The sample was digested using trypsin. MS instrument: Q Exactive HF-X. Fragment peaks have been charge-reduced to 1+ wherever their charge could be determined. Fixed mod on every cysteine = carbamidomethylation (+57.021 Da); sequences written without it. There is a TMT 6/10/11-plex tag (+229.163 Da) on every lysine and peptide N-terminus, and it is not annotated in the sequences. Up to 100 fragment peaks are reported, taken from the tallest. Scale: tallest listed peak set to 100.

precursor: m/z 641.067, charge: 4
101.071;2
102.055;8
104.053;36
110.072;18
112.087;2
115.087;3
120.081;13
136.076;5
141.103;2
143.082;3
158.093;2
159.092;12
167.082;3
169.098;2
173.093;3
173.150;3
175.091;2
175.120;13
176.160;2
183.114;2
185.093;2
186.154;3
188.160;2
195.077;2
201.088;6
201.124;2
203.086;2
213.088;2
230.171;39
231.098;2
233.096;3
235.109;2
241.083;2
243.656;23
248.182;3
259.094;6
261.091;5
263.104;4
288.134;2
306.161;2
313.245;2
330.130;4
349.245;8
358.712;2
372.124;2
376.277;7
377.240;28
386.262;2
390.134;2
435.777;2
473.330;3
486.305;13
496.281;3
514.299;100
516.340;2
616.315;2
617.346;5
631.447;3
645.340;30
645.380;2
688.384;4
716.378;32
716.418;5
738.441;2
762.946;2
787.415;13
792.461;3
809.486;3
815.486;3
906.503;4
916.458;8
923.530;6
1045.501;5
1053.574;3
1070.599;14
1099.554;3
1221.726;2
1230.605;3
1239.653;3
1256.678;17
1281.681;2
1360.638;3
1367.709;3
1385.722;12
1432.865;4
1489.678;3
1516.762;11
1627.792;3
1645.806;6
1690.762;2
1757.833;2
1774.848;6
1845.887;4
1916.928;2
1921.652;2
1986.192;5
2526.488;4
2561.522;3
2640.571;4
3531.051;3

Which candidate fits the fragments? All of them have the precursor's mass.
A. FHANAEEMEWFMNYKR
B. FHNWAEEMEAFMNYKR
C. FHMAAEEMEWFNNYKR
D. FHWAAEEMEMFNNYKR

Choose C, FHMAAEEMEWFNNYKR.

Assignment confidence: 0.99
Marked peaks:
514.299	b2
230.171	whole tag
104.053	imm. M
716.378	b4
645.340	b3
377.240	b1
110.072	imm. H
1256.678	y7
1070.599	y6
787.415	b5
486.305	a2
120.081	imm. F
175.120	y1
1385.722	y8
159.092	imm. W
1516.762	y9
916.458	b6
349.245	a1
102.055	imm. E
201.088	internal-AE
1645.806	y10
259.094	internal-EE
923.530	y5
1774.848	y11
617.346	a3
136.076	imm. Y
261.091	internal-EM
1045.501	b7
1845.887	y12
330.130	internal-AEE
906.503	y5-NH3
688.384	a4
173.093	internal-AE-CO
1627.792	y10-H2O
115.087	internal-AA-CO
792.461	y4-NH3
143.082	internal-AA
809.486	y4
233.096	internal-EM-CO
1239.653	y7-NH3
1053.574	y6-NH3
1367.709	y8-H2O
1757.833	y11-NH3
241.083	internal-EE-H2O
372.124	internal-EEM-H2O
175.091	internal-MA-CO
203.086	internal-MA
1916.928	y13
390.134	internal-EEM
158.093	y1-NH3
231.098	internal-EE-CO
112.087	imm. R-NH3